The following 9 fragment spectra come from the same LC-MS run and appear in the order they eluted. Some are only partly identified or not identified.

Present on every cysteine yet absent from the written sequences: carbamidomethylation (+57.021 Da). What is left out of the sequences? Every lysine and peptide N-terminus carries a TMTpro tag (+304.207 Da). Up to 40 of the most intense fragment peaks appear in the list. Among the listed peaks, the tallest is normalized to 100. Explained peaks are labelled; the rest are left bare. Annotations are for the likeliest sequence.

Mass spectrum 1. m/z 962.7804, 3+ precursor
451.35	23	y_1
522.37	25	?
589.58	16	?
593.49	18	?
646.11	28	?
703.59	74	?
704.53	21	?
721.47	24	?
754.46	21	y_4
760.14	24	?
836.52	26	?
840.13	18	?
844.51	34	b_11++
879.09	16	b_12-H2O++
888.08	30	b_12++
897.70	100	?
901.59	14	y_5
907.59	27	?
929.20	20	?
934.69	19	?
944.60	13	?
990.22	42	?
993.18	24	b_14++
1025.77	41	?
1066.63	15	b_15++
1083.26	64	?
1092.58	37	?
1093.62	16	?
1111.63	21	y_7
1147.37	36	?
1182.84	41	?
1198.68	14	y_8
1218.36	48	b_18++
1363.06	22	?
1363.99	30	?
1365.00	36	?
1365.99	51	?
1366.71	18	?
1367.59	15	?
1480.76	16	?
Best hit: EAGMYHCVCCDSPLFSSEK with an M+1 precursor
ID confidence: strong
Calculated monoisotopic mass: 2884.3149 Da
Residues whose order the peaks leave open: E1-D11, P13-L14, S16-E18

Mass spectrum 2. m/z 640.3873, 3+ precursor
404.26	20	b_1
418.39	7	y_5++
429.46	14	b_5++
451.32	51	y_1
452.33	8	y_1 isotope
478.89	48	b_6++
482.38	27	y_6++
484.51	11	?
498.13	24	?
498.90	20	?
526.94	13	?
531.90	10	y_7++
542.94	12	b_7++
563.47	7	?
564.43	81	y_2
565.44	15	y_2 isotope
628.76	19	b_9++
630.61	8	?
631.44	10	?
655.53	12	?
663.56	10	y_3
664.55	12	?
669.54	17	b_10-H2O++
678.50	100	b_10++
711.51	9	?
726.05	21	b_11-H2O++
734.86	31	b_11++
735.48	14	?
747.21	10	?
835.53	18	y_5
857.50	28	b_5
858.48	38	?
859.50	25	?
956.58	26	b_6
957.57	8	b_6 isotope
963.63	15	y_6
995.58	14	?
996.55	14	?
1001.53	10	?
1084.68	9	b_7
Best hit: VPELNVQN(+0.98)GVLK
ID confidence: strong
Calculated monoisotopic mass: 1918.1385 Da
Residues whose order the peaks leave open: P2-N5, N8-G9

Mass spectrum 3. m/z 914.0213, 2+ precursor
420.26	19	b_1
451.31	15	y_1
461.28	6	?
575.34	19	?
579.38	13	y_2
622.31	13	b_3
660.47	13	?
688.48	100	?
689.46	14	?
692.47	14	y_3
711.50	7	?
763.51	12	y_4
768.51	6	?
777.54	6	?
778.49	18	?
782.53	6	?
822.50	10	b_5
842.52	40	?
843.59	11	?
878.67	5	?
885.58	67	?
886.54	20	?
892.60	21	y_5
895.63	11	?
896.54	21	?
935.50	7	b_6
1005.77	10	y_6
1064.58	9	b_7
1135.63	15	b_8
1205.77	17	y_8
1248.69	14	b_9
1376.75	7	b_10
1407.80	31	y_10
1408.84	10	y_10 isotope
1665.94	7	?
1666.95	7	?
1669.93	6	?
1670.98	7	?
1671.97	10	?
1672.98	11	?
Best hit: N(+0.98)SDSILEAIQK
ID confidence: very strong
Calculated monoisotopic mass: 1826.0282 Da
Residues whose order the peaks leave open: S2-D3, S4-I5

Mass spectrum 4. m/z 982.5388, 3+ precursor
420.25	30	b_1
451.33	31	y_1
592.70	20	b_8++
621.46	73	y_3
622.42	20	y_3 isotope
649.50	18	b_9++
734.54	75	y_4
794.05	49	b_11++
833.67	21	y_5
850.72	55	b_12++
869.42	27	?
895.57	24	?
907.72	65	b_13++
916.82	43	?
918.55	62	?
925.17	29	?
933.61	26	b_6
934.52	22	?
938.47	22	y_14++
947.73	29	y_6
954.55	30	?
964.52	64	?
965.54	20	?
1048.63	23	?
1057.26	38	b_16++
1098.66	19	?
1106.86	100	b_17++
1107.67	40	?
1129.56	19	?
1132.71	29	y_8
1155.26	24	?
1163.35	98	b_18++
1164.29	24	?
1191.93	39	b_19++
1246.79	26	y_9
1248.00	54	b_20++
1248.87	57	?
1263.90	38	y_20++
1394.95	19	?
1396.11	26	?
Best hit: N(+0.98)GLLTEHNICEINGQNVIGLK
ID confidence: strong
Calculated monoisotopic mass: 2944.5937 Da
Residues whose order the peaks leave open: G2-E6, C10-E11, G14-Q15

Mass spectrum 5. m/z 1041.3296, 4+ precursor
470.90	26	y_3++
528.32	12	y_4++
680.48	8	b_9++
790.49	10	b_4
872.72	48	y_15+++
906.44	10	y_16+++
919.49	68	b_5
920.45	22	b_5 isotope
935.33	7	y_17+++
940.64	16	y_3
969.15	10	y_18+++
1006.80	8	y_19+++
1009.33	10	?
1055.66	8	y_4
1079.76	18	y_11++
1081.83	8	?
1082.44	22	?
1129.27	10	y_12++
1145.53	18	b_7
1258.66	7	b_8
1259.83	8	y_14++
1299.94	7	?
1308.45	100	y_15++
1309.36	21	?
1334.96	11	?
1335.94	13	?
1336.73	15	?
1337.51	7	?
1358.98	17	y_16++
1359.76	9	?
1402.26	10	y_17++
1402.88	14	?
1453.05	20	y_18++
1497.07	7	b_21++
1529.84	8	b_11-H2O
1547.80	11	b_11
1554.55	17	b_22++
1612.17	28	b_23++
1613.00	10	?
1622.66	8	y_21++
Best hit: VEEQEPELTSTPNFVVEVIKN(+0.98)DDGKK
ID confidence: strong
Calculated monoisotopic mass: 4161.2839 Da
Residues whose order the peaks leave open: V1-Q4, P6-E7, N13-F14, V16-N21, G24-K26

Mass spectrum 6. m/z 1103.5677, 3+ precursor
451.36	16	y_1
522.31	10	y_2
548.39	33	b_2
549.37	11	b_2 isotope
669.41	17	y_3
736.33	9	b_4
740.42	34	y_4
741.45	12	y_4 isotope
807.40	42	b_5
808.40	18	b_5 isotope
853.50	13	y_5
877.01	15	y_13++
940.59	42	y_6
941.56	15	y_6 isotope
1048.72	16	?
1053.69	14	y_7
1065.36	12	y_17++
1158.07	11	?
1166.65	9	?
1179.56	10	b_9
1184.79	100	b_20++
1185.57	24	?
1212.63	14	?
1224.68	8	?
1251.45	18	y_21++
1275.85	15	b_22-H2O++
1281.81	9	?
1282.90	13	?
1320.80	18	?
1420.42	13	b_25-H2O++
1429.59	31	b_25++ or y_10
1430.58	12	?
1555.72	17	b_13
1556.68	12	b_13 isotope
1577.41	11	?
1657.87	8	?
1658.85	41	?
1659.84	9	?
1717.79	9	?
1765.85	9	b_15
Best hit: QDSTAPSSTSSSDPILDFNISLAM(+15.99)AK with an M+1 precursor
ID confidence: very strong
Calculated monoisotopic mass: 3306.6786 Da
Residues whose order the peaks leave open: Q1-D2, S3-T4, P6-T9, S10-D13, P14-I15, L16-N19

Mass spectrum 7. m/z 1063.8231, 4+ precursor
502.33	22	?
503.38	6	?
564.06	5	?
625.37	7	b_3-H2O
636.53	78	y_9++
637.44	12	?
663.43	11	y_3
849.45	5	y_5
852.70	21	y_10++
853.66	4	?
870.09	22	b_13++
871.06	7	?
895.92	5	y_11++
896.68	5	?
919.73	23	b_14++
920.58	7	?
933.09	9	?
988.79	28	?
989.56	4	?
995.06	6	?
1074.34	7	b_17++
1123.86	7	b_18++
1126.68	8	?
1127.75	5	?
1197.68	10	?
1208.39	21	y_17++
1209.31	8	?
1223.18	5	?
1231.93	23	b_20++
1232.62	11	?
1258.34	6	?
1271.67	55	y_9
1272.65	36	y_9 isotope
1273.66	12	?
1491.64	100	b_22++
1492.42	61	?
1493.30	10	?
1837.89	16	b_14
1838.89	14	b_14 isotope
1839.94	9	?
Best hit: LQPFNSSEDSTN(+0.98)LVPLVVESSKPPEVDAPDK
ID confidence: very weak
Alternative assignments: LQPFN(+0.98)SSEDSTNLVPLVVESSKPPEVDAPDK - very weak
These differ only in where the modification sits.

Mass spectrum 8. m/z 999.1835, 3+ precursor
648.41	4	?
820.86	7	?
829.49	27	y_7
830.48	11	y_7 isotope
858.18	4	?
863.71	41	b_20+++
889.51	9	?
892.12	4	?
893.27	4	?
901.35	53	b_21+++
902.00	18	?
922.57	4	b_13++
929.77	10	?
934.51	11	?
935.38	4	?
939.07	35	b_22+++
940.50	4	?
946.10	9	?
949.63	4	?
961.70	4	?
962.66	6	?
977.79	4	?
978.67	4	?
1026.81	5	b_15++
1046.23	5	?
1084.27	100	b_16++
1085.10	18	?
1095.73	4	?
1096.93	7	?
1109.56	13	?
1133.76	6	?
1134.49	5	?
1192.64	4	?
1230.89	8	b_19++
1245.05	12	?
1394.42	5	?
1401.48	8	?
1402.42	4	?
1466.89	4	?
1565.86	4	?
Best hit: DLMLMSHLQDNIQHADPPVQILY
ID confidence: moderate

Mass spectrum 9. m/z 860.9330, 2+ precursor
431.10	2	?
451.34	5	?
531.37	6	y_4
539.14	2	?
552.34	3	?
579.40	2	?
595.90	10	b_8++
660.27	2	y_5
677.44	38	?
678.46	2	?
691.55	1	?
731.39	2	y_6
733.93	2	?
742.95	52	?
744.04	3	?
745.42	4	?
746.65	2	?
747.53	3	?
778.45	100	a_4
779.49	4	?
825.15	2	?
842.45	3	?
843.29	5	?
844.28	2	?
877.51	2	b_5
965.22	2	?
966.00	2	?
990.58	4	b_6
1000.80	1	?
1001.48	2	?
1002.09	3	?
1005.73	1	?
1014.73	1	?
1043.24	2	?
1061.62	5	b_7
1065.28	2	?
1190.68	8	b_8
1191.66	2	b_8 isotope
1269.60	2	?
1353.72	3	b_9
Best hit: TVDWALAEYMAF
ID confidence: strong
Calculated monoisotopic mass: 1719.8503 Da
Residues whose order the peaks leave open: T1-A5, M10-F12

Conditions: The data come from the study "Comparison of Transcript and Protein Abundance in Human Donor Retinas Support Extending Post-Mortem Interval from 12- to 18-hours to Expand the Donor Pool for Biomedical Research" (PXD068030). Sample origin: Homo sapiens. Conditions of this sample: material: retina (macular punch inferior to fovea); mixed in multiplex: post-mortem interval 12 h and 18 h, 7 donors; fraction: high pH fraction 27% acetonitrile. The enzyme used for digestion was trypsin. The spectra come from Orbitrap Eclipse, and fragmentation was by CID. MS2 resolution: low (0.5 m/z tolerance).